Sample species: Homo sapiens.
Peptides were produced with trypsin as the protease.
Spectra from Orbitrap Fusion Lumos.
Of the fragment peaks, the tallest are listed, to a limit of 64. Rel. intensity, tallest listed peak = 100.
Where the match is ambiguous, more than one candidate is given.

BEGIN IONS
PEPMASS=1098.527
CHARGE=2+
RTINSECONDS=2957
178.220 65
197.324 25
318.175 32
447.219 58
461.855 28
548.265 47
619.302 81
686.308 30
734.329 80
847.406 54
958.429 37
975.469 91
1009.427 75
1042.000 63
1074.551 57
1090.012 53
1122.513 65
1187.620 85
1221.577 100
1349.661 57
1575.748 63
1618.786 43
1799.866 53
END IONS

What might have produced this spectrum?
NPNASHSDSVLVQIDATEGNK
Confidence: 0.99

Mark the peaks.
318.175 y3 +GNK, 447.219 y4 +E, 548.265 y5 +T, 619.302 y6 +A, 734.329 y7 +D, 847.406 y8 +I, 975.469 y9 +Q, 1187.620 y11 +LV, 1799.866 y17, 1009.427 b10, 1122.513 b11 +L, 1221.577 b12 +V, 1090.012 precursor-NH3^2+